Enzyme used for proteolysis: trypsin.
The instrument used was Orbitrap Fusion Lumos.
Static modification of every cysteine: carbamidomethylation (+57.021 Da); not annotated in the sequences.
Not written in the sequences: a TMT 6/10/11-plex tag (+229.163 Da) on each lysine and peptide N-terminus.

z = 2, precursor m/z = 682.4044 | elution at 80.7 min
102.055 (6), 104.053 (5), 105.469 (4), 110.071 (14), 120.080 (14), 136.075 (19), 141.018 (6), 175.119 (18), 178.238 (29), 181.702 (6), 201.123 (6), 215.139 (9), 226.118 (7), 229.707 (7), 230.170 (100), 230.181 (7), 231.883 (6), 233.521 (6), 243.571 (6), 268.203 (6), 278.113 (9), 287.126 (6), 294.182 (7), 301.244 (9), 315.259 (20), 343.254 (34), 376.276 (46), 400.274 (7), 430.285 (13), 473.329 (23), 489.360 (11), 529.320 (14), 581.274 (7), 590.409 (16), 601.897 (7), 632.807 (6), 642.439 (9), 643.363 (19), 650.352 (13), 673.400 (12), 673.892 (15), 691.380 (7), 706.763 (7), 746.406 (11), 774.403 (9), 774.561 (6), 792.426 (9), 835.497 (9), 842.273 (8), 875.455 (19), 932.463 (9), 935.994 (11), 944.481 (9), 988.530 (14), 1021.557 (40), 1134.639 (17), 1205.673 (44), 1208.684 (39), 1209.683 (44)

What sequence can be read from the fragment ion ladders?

Precursor neutral mass is 1362.794 Da (m/z 682.4044, charge state 2+).

In the y series, reading runs from the C-terminus and begins at water plus a proton (19.018):
y1 376.276: +357.258 = K(+229.16)
y2 489.360: +113.084 = L/I
y3 590.409: +101.049 = T
y5 835.497: +245.088 = a gap, perhaps M + N
y? 1021.557: +186.060 = a gap, perhaps W, or A + D, or E + G
Remaining mass between the last y ion and MH+: 342.24 = L/I with the terminal +229.16

b series, N-terminal residue first, counted from a proton (1.007):
b1 343.254: +342.247 = L/I with the terminal +229.16
b2 400.274: +57.020 = G
b3 529.320: +129.046 = E
b4 643.363: +114.043 = N
b5 774.403: +131.040 = M
b6 875.455: +101.052 = T
b7 988.530: +113.075 = L/I
From the final b ion to the whole peptide (MH+ minus water): 357.26 = K(+229.16)

Sequence matched: LGENMTLK (theoretical mass 1362.795 Da). These steps cannot tell L from I.

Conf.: almost certain
Annotated peaks:
- 102.055: Imm-E
- 104.053: Imm-M
- 230.170: intact tag
- 315.259: a1
- 343.254: b1
- 376.276: y1
- 400.274: b2
- 489.360: y2
- 529.320: b3
- 590.409: y3
- 643.363: b4
- 673.400: parent-H2O 2+
- 673.892: parent-NH3 2+
- 746.406: a5
- 774.403: b5
- 835.497: y5
- 875.455: b6
- 988.530: b7
- 1021.557: y7